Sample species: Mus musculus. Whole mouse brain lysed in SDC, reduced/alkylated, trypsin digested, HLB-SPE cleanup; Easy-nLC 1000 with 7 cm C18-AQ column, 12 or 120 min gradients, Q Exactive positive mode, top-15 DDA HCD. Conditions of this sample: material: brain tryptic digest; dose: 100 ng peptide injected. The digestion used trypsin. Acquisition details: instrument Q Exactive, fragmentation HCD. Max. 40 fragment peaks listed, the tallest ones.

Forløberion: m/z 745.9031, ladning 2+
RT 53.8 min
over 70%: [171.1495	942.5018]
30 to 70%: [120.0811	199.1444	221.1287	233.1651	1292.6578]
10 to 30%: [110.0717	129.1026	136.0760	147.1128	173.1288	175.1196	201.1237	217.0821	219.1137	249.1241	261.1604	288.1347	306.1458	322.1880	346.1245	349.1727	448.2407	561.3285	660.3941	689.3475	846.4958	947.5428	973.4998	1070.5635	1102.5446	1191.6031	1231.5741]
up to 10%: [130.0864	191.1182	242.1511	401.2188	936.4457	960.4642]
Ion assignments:
171.1495  a2
199.1444  b2
1292.6578  y12
349.1727  y3
947.5428  y9
129.1026  y1-H2O
147.1128  y1
846.4958  y8
1191.6031  y11
561.3285  y5
448.2407  y4
660.3941  y6
346.1245  TDE internal
130.0864  y1-NH3
Best hit: VVTDETSVVLVSDK
Confidence: confident, 99%
Calculated mass: 1489.7876 Da | Cleavages seen: 9 of 13 | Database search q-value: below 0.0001 | Source protein: Ankyrin-1 (Ank1, Q02357) | Location: 784-797 | Precursor neutral mass: 1489.792 Da | Residues whose order the peaks leave open: D4-E5, S7-V8, S12-D13